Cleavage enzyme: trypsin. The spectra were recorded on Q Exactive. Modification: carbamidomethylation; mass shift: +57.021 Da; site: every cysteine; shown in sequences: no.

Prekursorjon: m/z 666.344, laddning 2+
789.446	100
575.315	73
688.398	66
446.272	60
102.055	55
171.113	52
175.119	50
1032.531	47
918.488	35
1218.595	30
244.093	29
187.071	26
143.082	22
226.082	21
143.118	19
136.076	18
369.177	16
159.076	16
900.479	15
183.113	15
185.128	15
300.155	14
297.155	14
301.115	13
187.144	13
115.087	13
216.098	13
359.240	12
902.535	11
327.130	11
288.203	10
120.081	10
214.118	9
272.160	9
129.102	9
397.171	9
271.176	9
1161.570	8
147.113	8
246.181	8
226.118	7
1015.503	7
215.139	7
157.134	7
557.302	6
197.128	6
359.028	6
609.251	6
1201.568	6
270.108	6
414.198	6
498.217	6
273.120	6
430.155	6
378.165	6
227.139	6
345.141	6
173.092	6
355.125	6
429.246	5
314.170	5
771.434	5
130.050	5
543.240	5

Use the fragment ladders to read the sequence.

Since the precursor at m/z 666.344 has charge 2+, its neutral mass is 1330.673 Da.

From a start of water plus a proton (19.018), the y ions read from the C-terminal end:
y1 175.119: +156.101 = R
y2 288.203: +113.084 = L/I
y3 359.240: +71.037 = A
y4 446.272: +87.032 = S
y5 575.315: +129.043 = E
y6 688.398: +113.083 = L/I
y7 789.446: +101.048 = T
y8 918.488: +129.042 = E
y9 1032.531: +114.043 = N
y10 1161.570: +129.039 = E
y11 1218.595: +57.025 = G
From the last y ion to the whole peptide (MH+): 113.09 = L/I

The b ladder begins at 1.007 (a proton) and is read from the N-terminus:
b2 171.113: +170.106 = a gap that fits A + V, or G + L/I (order open)
b3 300.155: +129.042 = E
b4 414.198: +114.043 = N
b5 543.240: +129.042 = E

Result: LGENETIESALR, 1330.673 Da (calculated). The steps do not tell L from I, so the letters chosen there are not shown by the ladders.

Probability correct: 0.99
Assigned peaks: 175.119 (y1), 288.203 (y2), 359.240 (y3), 446.272 (y4), 575.315 (y5), 688.398 (y6), 789.446 (y7), 918.488 (y8), 1032.531 (y9), 1161.570 (y10), 1218.595 (y11), 171.113 (b2), 300.155 (b3), 414.198 (b4), 543.240 (b5), 271.176 (y2-NH3), 429.246 (y4-NH3), 557.302 (y5-H2O), 771.434 (y7-H2O), 900.479 (y8-H2O), 1015.503 (y9-NH3), 1201.568 (y11-NH3), 397.171 (b4-NH3), 143.118 (a2), 272.160 (a3), 157.134 (AL-CO internal), 159.076 (SA internal), 185.128 (AL internal), 187.071 (GE internal), 187.144 (TI-CO internal), 197.128 (TI-H2O internal), 215.139 (TI internal), 216.098 (EN-CO internal), 226.082 (EN-H2O internal), 244.093 (EN internal), 301.115 (GEN internal), 327.130 (NET-H2O internal), 345.141 (NET internal), 430.155 (GENE internal), 102.055 (Imm-E)